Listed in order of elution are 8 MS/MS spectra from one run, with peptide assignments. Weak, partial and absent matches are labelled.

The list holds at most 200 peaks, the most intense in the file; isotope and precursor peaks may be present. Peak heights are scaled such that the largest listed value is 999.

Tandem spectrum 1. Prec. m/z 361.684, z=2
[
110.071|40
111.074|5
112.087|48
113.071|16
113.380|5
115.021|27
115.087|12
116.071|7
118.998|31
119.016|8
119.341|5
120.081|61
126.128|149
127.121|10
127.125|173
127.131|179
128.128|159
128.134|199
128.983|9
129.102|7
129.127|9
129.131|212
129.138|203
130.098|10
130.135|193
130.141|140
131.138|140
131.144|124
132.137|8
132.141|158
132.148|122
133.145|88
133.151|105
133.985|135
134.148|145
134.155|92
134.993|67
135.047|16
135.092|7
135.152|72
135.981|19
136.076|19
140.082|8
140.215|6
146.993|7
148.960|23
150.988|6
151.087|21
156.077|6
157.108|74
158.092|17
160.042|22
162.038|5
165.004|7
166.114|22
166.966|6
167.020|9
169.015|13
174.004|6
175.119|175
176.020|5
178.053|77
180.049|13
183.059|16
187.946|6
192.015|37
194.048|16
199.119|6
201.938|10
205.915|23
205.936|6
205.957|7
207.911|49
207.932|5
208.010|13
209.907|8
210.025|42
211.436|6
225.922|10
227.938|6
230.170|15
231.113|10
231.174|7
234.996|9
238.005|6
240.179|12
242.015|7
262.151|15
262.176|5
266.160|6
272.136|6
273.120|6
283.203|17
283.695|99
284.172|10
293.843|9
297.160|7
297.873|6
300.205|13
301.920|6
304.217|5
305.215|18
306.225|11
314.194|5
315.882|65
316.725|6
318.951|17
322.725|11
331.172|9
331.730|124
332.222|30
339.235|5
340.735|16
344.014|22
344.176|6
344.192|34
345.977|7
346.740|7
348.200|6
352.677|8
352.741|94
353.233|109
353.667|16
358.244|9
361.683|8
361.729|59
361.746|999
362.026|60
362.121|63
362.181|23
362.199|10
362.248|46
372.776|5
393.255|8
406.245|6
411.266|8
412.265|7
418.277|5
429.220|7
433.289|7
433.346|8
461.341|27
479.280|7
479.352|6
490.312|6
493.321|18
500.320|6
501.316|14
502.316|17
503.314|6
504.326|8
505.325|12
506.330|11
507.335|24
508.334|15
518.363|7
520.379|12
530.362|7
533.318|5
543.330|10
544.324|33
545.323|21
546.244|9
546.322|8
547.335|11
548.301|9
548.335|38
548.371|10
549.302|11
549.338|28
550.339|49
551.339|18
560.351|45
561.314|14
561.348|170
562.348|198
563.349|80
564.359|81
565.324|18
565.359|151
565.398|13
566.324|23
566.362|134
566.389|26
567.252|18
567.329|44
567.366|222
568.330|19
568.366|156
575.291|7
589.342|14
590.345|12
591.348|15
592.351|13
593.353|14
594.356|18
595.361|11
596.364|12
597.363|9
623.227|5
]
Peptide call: unassigned

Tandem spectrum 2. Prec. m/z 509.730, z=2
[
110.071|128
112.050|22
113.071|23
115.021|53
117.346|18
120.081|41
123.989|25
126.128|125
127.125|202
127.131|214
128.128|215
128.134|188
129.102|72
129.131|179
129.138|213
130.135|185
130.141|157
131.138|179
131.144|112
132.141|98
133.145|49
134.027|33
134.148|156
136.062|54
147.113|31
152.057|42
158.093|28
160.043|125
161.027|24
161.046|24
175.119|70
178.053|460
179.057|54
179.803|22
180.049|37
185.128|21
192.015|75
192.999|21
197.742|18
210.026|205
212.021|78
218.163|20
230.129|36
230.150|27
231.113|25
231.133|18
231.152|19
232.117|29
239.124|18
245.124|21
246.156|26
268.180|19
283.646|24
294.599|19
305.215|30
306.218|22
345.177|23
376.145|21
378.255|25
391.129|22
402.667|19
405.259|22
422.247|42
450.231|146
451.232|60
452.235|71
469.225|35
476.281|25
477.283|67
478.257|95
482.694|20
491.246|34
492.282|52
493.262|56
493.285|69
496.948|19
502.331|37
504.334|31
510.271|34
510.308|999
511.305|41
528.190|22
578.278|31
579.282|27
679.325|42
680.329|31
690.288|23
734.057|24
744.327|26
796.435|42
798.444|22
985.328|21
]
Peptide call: unidentified

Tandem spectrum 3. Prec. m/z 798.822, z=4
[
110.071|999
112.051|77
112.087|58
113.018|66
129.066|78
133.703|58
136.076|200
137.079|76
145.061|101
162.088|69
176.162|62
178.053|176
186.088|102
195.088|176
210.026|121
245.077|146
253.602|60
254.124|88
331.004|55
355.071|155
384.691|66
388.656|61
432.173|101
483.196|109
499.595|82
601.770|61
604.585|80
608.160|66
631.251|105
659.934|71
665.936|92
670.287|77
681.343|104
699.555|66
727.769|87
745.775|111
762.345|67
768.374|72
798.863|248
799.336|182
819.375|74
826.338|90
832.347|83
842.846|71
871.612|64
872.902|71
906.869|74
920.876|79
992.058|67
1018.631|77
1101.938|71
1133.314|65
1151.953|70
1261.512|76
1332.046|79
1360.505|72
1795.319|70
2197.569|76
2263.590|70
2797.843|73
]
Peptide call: not identified

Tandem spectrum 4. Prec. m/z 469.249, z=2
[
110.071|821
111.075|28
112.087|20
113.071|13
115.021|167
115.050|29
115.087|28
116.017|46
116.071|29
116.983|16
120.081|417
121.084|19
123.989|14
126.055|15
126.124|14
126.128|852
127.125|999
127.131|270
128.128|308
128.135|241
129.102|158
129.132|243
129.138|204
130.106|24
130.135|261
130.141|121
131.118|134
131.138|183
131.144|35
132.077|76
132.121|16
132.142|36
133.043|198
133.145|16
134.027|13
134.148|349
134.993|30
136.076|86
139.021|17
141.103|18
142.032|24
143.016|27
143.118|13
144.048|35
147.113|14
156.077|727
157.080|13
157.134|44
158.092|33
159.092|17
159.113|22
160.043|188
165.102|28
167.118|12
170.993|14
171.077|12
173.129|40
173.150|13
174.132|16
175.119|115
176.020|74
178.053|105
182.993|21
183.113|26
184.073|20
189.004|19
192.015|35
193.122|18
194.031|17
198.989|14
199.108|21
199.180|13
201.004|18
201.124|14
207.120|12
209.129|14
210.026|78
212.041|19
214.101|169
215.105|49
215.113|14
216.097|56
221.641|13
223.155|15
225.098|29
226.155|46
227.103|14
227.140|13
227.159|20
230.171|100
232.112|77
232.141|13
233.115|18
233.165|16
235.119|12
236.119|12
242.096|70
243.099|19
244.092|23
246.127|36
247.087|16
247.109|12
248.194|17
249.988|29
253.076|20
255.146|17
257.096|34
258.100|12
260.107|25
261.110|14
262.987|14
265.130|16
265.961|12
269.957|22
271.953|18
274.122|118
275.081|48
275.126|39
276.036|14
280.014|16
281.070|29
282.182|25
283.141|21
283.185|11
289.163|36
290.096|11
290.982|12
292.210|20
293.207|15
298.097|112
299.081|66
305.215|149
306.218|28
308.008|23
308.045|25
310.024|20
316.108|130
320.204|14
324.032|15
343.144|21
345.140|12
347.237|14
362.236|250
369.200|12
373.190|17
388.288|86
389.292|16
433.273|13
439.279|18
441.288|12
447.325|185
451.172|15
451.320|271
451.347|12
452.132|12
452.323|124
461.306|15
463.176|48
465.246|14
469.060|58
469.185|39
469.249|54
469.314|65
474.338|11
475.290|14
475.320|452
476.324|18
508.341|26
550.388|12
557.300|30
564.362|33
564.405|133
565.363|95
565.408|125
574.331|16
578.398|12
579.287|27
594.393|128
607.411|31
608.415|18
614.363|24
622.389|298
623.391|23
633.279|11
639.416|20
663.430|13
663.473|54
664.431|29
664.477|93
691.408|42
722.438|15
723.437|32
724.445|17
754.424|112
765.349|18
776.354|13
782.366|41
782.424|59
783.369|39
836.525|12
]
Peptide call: (+42.01)-SDAGGGK(+304.21)
Confidence in the match: about even
Next best: none found
Matched peaks: {"126.124": "reporter ion", "126.128": "reporter ion", "127.125": "reporter ion", "127.131": "reporter ion", "128.128": "reporter ion", "128.135": "reporter ion", "129.132": "reporter ion", "129.138": "reporter ion", "130.135": "reporter ion", "130.141": "reporter ion", "131.138": "reporter ion", "131.144": "reporter ion", "132.142": "reporter ion", "133.145": "reporter ion", "134.148": "reporter ion", "305.215": "cleaved tag", "306.218": "cleaved tag isotope", "451.320": "y1", "452.323": "y1 isotope", "469.249": "precursor++", "508.341": "y2", "565.363": "y3", "622.389": "y4", "623.391": "y4 isotope"}

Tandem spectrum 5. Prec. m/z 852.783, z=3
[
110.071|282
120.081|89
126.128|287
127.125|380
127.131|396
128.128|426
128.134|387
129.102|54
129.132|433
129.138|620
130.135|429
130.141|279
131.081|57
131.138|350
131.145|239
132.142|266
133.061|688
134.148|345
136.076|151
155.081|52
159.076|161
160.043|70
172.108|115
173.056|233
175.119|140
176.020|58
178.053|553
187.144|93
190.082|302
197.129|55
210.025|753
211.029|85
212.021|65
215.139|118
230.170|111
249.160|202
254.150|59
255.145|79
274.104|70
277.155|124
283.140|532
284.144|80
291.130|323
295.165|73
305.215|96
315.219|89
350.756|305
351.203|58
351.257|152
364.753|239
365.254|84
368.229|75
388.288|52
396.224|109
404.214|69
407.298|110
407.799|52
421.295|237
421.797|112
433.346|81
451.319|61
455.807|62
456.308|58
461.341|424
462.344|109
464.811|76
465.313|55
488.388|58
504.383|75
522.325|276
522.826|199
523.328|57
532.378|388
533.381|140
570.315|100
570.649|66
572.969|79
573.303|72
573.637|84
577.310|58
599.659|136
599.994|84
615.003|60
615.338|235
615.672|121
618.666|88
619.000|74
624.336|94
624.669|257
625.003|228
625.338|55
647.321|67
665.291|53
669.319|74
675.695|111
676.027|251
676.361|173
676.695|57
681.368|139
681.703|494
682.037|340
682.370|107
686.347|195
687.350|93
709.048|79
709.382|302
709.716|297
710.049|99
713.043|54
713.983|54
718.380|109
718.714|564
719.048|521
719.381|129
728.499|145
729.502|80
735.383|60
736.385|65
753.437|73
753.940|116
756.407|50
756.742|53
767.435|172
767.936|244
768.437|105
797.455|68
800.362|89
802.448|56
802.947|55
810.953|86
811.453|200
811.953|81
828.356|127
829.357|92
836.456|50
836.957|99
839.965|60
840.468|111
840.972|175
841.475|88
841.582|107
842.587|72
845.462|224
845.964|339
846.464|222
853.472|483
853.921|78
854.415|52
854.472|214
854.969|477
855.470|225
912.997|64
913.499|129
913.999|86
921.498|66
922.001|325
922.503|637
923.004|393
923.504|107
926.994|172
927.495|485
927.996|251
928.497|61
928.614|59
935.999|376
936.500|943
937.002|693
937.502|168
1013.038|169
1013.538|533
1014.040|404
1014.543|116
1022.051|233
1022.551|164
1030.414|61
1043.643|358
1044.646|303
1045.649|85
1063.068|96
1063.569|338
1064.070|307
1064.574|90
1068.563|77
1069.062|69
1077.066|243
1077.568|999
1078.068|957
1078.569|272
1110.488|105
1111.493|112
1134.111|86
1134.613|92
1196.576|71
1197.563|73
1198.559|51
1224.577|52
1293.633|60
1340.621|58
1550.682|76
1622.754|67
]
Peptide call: unknown

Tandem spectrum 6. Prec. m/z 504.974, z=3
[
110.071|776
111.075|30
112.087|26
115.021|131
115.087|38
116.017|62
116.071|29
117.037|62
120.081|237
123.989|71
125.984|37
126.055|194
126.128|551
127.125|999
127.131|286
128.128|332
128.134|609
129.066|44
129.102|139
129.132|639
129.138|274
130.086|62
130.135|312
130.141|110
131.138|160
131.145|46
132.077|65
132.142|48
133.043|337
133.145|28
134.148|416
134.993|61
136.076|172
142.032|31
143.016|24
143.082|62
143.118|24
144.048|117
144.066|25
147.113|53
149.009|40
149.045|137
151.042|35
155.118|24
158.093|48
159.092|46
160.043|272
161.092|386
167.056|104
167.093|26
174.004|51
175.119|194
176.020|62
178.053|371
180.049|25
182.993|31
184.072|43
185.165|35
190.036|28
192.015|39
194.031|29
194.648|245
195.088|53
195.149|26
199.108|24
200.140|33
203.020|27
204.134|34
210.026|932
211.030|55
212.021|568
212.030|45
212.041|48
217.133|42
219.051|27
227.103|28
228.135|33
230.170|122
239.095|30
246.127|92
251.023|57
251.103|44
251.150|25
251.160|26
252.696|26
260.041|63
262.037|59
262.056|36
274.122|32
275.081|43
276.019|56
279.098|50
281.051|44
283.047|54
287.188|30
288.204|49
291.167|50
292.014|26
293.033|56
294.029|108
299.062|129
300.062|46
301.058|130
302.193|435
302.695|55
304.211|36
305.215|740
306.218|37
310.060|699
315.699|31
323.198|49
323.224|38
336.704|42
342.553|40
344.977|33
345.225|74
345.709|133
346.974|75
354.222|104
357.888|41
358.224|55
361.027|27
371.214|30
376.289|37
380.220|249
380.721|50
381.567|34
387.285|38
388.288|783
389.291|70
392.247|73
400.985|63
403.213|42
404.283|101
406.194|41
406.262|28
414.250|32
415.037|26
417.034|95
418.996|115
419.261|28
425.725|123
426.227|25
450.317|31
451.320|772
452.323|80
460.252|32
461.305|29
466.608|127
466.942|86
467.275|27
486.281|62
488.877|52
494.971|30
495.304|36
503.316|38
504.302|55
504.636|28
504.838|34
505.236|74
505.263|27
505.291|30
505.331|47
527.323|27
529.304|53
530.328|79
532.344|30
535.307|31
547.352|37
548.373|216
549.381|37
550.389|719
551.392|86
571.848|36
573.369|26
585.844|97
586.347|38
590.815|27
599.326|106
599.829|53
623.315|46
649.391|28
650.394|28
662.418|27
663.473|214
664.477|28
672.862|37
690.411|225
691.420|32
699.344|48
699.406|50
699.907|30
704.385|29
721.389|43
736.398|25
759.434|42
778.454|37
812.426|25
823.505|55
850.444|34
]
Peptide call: (+304.21)-SNALC(+57.02)LVK(+304.21)
Confidence in the match: more likely than not
Next best: none found
Matched peaks: {"126.128": "reporter ion", "127.125": "reporter ion", "127.131": "reporter ion", "128.128": "reporter ion", "128.134": "reporter ion", "129.132": "reporter ion", "129.138": "reporter ion", "130.135": "reporter ion", "130.141": "reporter ion", "131.138": "reporter ion", "131.145": "reporter ion", "132.142": "reporter ion", "133.043": "immonium C(cam)", "133.145": "reporter ion", "134.148": "reporter ion", "305.215": "cleaved tag", "306.218": "cleaved tag isotope", "392.247": "b1", "451.320": "y1", "452.323": "y1 isotope", "550.389": "y2", "551.392": "y2 isotope", "662.418": "a4", "663.473": "y3", "664.477": "y3 isotope", "690.411": "b4", "691.420": "b4 isotope", "823.505": "y4", "850.444": "b5"}

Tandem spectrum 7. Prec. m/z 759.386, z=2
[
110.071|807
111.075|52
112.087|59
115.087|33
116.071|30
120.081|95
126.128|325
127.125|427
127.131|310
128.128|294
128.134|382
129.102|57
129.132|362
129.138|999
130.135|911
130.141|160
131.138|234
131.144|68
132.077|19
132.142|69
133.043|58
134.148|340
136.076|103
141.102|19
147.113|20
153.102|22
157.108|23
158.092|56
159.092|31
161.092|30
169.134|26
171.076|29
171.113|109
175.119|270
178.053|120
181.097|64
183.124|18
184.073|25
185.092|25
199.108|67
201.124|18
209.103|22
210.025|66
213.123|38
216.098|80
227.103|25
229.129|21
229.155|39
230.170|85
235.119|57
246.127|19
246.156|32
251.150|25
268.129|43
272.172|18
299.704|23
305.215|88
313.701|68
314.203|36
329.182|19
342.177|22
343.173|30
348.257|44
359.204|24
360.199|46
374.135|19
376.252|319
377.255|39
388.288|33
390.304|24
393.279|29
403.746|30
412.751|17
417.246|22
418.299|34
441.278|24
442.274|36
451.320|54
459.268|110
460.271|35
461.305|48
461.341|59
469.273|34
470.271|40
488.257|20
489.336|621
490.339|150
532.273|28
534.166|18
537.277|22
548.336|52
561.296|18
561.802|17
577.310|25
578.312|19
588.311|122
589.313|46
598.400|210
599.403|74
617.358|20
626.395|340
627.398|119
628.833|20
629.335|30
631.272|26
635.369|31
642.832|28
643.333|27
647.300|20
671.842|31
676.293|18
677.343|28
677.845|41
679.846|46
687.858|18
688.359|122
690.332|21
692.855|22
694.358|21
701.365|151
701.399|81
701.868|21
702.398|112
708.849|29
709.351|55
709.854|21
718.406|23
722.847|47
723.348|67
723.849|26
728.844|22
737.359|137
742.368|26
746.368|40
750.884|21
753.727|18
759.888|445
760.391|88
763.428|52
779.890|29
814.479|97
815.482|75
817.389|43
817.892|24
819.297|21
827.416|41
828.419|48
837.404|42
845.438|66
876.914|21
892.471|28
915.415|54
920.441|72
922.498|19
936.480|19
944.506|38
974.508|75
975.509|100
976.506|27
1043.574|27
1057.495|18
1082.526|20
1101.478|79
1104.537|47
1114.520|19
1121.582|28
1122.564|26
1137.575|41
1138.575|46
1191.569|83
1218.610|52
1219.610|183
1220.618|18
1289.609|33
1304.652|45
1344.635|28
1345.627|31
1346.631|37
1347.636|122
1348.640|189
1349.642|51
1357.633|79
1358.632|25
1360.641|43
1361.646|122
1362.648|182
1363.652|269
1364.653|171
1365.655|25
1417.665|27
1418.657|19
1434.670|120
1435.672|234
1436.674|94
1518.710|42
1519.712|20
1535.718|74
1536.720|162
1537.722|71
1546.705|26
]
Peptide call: no peptide assigned

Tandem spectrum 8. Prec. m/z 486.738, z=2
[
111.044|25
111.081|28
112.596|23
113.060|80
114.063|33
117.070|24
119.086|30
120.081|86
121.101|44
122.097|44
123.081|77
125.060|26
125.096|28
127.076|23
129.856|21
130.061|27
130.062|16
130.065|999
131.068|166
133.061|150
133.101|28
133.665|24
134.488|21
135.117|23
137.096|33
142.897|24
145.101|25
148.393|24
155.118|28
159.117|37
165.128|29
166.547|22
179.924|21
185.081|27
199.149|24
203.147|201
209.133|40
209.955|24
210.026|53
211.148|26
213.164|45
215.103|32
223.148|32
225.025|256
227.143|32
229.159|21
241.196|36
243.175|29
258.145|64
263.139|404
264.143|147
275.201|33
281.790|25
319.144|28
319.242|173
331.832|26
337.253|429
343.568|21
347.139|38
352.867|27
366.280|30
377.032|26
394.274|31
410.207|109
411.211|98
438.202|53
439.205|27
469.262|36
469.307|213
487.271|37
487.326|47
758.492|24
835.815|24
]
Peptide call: unassigned

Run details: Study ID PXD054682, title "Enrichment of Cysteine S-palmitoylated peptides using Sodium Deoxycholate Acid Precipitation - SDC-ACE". Species listed for the study: Acyrthosiphon pisum and Mus musculus. Experimental condition: material: tissue membrane protein fraction (pooled TMT mix of six tissues); tmt channels: kidney, heart, brain, liver, brown adipose tissue, white adipose tissue (2 replicates each), tissue mixture; extract: SDC-ACE enriched de-palmitoylated peptides; method: TMTpro labelling, high pH RP fractionation, Orbitrap Exploris 480, HCD; fraction: high pH fraction 04. Digestion of the proteins employed trypsin. Frag. method: HCD.